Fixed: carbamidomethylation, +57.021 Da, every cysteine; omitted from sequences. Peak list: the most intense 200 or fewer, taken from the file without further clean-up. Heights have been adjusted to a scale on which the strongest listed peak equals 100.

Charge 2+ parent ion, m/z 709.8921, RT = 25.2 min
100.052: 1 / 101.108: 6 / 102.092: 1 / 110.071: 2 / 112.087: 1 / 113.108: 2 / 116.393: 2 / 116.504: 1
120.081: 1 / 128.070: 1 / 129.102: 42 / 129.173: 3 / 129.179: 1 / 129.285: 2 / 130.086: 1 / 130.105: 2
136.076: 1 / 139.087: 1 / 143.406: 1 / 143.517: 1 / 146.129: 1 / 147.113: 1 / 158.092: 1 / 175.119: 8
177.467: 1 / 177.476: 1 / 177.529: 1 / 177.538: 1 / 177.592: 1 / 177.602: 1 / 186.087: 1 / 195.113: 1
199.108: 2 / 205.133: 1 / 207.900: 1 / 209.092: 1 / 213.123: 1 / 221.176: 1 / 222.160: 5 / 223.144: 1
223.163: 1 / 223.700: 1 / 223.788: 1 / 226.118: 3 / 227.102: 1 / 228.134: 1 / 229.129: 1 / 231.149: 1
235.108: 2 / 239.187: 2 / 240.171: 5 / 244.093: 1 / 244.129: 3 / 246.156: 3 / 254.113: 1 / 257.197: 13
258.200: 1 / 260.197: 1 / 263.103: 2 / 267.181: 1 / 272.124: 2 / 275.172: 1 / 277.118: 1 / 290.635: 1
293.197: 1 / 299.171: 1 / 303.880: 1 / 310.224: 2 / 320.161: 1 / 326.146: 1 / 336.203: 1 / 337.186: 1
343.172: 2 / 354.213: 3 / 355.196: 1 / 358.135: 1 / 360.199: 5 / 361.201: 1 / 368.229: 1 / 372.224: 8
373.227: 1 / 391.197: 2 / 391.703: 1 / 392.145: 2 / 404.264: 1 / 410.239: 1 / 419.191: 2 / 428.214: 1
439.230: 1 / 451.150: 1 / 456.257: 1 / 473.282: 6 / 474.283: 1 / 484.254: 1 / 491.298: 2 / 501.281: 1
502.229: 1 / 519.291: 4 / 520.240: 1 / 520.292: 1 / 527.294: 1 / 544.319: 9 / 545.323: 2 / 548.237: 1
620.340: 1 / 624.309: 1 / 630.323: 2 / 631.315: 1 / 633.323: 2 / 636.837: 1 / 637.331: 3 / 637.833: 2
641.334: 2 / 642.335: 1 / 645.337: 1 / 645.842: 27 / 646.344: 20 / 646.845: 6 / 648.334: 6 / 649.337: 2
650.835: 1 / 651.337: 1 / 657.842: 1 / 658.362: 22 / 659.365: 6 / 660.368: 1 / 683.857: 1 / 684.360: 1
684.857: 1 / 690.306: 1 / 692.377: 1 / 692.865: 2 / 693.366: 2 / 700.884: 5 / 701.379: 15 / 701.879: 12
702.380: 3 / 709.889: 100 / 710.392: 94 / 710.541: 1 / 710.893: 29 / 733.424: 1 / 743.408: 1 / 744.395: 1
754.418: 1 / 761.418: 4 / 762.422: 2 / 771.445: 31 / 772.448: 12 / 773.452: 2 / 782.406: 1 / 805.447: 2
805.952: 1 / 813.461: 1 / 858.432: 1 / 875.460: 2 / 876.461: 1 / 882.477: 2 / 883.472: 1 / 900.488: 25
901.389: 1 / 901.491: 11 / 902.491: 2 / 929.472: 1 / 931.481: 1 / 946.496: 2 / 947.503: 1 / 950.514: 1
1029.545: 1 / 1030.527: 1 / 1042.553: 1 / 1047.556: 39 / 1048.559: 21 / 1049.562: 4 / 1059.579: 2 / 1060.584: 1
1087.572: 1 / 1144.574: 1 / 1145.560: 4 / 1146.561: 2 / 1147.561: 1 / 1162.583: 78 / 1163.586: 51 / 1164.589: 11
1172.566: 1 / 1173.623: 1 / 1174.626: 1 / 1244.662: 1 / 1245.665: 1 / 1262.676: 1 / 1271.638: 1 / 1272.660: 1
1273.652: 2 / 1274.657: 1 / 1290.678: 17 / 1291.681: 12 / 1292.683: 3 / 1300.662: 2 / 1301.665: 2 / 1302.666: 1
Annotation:
101.108: a1
112.087: Imm-R-NH3
120.081: Imm-F
158.092: y1-NH3
175.119: y1
186.087: internal NA
228.134: internal LN
229.129: y2-NH3
235.108: internal DF-CO
239.187: b2-H2O
240.171: b2-NH3
244.129: internal KD
246.156: y2
257.197: b2
258.200: b2 M+1
263.103: internal DF
277.118: internal FE
299.171: internal LNA
343.172: y3-NH3
354.213: b3-H2O
355.196: b3-NH3
360.199: y3
361.201: y3 M+1
372.224: b3
373.227: b3 M+1
391.197: internal KDF
392.145: internal DFE
428.214: internal ELNA
456.257: y4-NH3
473.282: y4
474.283: y4 M+1
491.298: a4
501.281: b4-H2O
519.291: b4
520.240: internal KDFE
520.292: b4 M+1
527.294: y5-NH3
544.319: y5
545.323: y5 M+1
620.340: a5
630.323: b5-H2O
636.837: y11-H2O²⁺
637.331: y11-NH3²⁺
637.833: y11-NH3²⁺ M+1
641.334: y6-NH3
642.335: y6-NH3 M+1
645.842: y11²⁺
646.344: y11²⁺ M+1
646.845: y11²⁺ M+2
648.334: b5
649.337: b5 M+1
658.362: y6
659.365: y6 M+1
660.368: y6 M+2
700.884: parent-H2O²⁺
701.379: parent-NH3²⁺
701.879: parent-NH3²⁺ M+1
702.380: parent-NH3²⁺ M+2
709.889: parent²⁺
710.392: parent²⁺ M+1
710.893: parent²⁺ M+2
733.424: a6
743.408: b6-H2O
744.395: b6-NH3
754.418: y7-NH3
761.418: b6
762.422: b6 M+1
771.445: y7
772.448: y7 M+1
773.452: y7 M+2
858.432: b7-NH3
875.460: b7
876.461: b7 M+1
882.477: y8-H2O
900.488: y8
901.491: y8 M+1
902.491: y8 M+2
929.472: b8-NH3
946.496: b8
947.503: b8 M+1
1029.545: y9-H2O
1030.527: y9-NH3
1042.553: b9-NH3
1047.556: y9
1048.559: y9 M+1
1049.562: y9 M+2
1059.579: b9
1060.584: b9 M+1
1144.574: y10-H2O
1145.560: y10-NH3
1146.561: y10-NH3 M+1
1147.561: y10-NH3 M+2
1162.583: y10
1163.586: y10 M+1
1164.589: y10 M+2
1173.623: b10
1174.626: b10 M+1
1244.662: b11
1245.665: b11 M+1
1272.660: y11-H2O
1273.652: y11-NH3
1274.657: y11-NH3 M+1
1290.678: y11
1291.681: y11 M+1
1292.683: y11 M+2
First choice: KKDFELNALNAR, probability 0.99
PTMs: none
Error: +1.3 ppm
Bonds covered: 11 of 11
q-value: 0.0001
Source protein: Myosin-7 (MYH7, P12883)
Organism: Homo sapiens
Precursor neutral mass: 1417.770 Da

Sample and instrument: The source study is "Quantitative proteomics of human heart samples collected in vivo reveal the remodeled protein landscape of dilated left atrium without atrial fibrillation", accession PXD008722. Sample organism: Homo sapiens. Conditions of this sample: material: right atrium biopsy; clinical group: mitral valve regurgitation; fraction: 2. Proteins were proteolysed with trypsin. Spectra from Q Exactive, fragmentation method HCD.